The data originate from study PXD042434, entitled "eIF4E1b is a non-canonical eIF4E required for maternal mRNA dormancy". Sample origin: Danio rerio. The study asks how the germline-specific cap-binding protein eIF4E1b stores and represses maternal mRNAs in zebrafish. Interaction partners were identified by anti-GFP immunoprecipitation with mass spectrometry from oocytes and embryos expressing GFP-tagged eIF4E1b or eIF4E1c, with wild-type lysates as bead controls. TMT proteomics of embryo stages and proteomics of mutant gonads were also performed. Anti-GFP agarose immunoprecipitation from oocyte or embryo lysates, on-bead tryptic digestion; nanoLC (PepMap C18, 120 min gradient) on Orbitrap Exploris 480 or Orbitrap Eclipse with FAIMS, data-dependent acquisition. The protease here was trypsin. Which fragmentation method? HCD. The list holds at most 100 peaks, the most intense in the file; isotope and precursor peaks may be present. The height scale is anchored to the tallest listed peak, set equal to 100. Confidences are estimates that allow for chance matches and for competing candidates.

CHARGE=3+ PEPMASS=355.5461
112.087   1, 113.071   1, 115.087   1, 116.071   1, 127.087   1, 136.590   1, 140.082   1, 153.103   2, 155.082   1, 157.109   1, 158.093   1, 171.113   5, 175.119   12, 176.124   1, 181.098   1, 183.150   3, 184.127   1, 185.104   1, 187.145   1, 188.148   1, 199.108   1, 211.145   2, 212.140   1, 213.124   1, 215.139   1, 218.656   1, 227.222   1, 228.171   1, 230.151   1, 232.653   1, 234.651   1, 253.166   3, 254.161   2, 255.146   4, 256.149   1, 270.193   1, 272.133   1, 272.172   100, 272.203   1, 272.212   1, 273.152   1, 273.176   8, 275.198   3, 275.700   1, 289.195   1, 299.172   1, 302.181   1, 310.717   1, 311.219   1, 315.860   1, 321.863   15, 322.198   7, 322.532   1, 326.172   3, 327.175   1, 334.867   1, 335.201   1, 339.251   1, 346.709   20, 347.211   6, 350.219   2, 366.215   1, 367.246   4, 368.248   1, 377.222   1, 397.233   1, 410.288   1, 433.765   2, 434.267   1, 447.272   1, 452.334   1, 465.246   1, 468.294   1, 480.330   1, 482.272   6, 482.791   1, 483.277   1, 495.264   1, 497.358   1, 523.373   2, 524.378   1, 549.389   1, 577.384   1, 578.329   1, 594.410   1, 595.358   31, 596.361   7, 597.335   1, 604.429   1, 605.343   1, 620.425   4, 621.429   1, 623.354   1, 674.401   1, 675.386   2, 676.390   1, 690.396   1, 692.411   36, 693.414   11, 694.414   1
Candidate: TPLRPLDPR [0.90]
Modified residues: none; Calculated mass: 1063.6138 Da; Share of listed intensity explained: 66%; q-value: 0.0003; Protein match: Eukaryotic translation initiation factor 4 gamma 1a isoform X1 (eif4g1a, A0A8M3B020); Location: 681-689; Organism: Danio rerio; Measured neutral mass: 1063.616 Da
Annotation: y1+ at 175.119 | y2+ at 272.172 | y2++ at 136.590 | y5+ at 597.335 | y5++ at 299.172 | y6++ at 377.222 | y7++ at 433.765 | y8+++ at 321.863 | b2+ at 199.108 | b4+ at 468.294 | b4++ at 234.651 | b7++ at 397.233 | y1-H2O+ at 157.109 | y1-NH3+ at 158.093 | y2-H2O+ at 254.161 | y2-NH3+ at 255.146 | y4-H2O+ at 482.272 | b2-H2O+ at 181.098 | a2+ at 171.113 | int PL-CO at 183.150 | int PL at 211.145 | int LR at 270.193 | int PLD at 326.172 | int PLR at 367.246 | int LRPL at 480.330 | int PLRPL at 577.384 | int PLRPLD at 692.411 | imm(R-NH3) at 112.087 | y1+ iso1 at 176.124 | y2-NH3+ iso1 at 256.149 | y8+++ iso1 at 322.198 | y8+++ iso2 at 322.532 | int PLD iso1 at 327.175 | int PLR iso1 at 368.248 | y7++ iso1 at 434.267 | y4-H2O+ iso1 at 483.277 | int PLRPLD iso1 at 693.414 | int PLRPLD iso2 at 694.414